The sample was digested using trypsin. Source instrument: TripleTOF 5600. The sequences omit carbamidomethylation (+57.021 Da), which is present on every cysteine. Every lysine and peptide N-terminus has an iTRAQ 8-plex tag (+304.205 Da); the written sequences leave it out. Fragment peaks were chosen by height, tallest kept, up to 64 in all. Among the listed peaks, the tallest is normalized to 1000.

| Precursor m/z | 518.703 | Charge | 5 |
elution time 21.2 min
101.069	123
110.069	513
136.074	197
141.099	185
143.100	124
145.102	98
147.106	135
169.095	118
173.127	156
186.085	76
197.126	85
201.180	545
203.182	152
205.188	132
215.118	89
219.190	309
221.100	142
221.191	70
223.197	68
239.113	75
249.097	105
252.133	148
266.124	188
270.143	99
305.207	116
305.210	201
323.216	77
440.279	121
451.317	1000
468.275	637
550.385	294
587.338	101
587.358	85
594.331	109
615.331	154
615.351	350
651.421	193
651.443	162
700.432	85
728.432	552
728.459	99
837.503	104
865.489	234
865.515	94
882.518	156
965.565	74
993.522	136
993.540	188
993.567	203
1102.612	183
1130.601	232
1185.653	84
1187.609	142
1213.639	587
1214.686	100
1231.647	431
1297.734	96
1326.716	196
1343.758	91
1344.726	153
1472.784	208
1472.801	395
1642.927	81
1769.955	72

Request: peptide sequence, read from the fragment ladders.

The precursor at m/z 518.703, charge 5+, has a neutral mass of 2588.479 Da.

y series, C-terminal end first, starting from the mass of water plus a proton (19.018):
y1 451.317: +432.299 = K(+304.21)
y2 550.385: +99.068 = V
y3 651.443: +101.058 = T
From the final y ion to the whole peptide (MH+): 1938.04 = a gap, left open

For the b series, read from the N-terminus and start from a proton (1.007):
b1 468.275: +467.268 = Y with the terminal +304.21
b2 615.351: +147.076 = F
b3 728.432: +113.081 = L/I
b4 865.489: +137.057 = H
b5 993.540: +128.051 = Q
b6 1130.601: +137.061 = H
b7 1231.647: +101.046 = T
b8 1344.726: +113.079 = L/I
b9 1472.801: +128.075 = Q

Between the cleavages of b 1472.801 and y 651.443, by the precursor mass: 466.25 = a gap, left open

Result: YFLHQHTLQ<gap 466.25>TVK, incomplete where a mass is shown. L is written for L/I.

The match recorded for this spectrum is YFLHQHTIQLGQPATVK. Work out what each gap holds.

LGQPA weighs 466.254, for the gap of 466.25.
Its calculated mass is 2588.469 Da, and the precursor gives 2588.479.

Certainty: 99%
Assigned peaks: 110.069: Imm-H | 136.074: Imm-Y | 239.113: int. HT | 252.133: int. PAT-H2O | 266.124: int. HQ | 270.143: int. PAT | 305.210: cleaved tag | 440.279: a1+ | 451.317: y1+ | 468.275: b1+ | 550.385: y2+ | 587.358: a2+ | 615.351: b2+ | 651.443: y3+ | 700.432: a3+ | 728.432: b3+ | 865.489: b4+ | 993.540: b5+ | 1102.612: a6+ | 1130.601: b6+ | 1213.639: b7-H2O+ | 1231.647: b7+ | 1326.716: b8-H2O+ | 1344.726: b8+ | 1472.801: b9+ | 1642.927: b11+